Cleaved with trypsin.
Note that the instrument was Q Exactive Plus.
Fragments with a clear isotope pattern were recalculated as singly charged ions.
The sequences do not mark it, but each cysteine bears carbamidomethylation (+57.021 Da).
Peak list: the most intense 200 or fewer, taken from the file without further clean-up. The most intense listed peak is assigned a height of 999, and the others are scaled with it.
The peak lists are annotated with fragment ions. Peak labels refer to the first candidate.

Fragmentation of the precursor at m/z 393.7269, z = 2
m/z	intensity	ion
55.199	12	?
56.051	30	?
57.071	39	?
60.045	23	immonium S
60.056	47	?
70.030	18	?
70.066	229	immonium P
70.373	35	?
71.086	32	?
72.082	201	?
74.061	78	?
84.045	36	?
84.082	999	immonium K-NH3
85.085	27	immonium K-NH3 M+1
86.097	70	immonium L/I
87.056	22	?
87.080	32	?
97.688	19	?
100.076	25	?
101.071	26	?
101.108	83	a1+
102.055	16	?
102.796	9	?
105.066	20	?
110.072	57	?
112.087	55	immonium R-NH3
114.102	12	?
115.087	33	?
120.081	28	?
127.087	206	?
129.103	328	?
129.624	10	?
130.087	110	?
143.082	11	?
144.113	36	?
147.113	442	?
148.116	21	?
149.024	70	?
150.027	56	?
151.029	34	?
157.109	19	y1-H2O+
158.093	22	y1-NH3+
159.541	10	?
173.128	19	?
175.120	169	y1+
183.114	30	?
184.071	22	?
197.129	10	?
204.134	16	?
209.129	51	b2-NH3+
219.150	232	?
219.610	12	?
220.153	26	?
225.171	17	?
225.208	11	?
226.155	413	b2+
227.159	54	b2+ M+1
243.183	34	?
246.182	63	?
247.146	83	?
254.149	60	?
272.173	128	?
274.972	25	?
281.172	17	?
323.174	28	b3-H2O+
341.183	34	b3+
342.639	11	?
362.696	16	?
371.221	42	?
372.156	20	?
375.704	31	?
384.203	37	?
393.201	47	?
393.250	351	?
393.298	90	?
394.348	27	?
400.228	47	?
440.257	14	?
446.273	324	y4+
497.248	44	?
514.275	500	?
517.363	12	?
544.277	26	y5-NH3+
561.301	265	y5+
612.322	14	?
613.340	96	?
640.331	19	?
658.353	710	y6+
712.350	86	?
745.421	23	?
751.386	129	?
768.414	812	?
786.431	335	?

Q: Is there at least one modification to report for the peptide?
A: Yes, this peptide carries deamidation on N3.

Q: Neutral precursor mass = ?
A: With 1.00728 as the proton mass, (m/z − 1.00728) × 2 = 785.439 Da.

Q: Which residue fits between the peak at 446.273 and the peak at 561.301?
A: Gap of 115.028 observed, consistent with residue mass 115.027 for asparagine (N) with deamidation.

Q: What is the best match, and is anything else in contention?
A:
  KPN[+0.9840]SALR, probability 95%

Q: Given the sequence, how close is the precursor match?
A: That is an error of -0.4 ppm, since the calculated m/z is 393.7271.

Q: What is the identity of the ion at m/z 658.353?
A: m/z 658.353 = y6+; the last 6 residues (PNSALR), charge 1+.

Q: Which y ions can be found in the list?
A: y1, y4, y5 and y6.